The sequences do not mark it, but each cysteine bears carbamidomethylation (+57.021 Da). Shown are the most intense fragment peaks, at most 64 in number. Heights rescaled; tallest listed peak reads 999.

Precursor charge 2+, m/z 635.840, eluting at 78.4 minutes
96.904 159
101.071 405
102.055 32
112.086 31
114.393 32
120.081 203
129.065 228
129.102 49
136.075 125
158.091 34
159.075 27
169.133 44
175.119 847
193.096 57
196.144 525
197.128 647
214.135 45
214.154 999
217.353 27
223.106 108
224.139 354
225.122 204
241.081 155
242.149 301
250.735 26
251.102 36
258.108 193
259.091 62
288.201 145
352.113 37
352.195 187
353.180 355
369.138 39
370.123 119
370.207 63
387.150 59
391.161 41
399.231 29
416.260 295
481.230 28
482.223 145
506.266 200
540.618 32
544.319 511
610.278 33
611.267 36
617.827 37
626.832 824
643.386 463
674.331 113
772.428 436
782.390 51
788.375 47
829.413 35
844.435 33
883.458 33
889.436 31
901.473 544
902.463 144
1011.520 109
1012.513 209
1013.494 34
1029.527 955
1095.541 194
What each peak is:
175.119  y1+ +R
288.201  y2+ +I
416.260  y3+ +Q
544.319  y4+ +Q
643.386  y5+ +V
772.428  y6+ +E
901.473  y7+ +E
1029.527  y8+ +Q
242.149  b2+ +QI
370.207  b3+ +Q
158.091  y1-NH3+
399.231  y3-NH3+
883.458  y7-H2O+
1011.520  y8-H2O+
506.266  y8-H2O++
224.139  b2-H2O+
225.122  b2-NH3+
352.195  b3-H2O+
353.180  b3-NH3+
482.223  b4-NH3+
610.278  b5-H2O+
611.267  b5-NH3+
101.071  a1+
214.154  a2+
626.832  parent-H2O++
241.081  internal-EE-H2O
258.108  internal-QE
259.091  internal-EE
369.138  internal-QEE-H2O
387.150  internal-QEE
102.055  Imm-E
112.086  Imm-R-NH3
Potential peptides:
1. QIQEEVQQIR: 99%
Elemental formula: C53H91N17O19
Monoisotopic mass: 1269.6677 Da
Intensity explained: 72%
Bonds covered: 8 of 9
Observed mass: 1269.665 Da
Stretches of unproven order: Q1-I2

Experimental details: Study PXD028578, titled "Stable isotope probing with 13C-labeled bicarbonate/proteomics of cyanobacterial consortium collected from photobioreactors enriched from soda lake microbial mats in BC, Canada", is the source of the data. The sample analysed here came from Phormidium sp. OSCR. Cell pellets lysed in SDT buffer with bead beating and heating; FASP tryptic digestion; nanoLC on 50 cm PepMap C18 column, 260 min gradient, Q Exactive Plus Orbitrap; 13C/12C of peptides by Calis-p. The sample: material: cell pellet; treatment: 13C-bicarbonate (2% 13C); setting: stirred photobioreactor, 16:8 h light:dark. Proteins were digested with trypsin. Precursor fragmentation: HCD.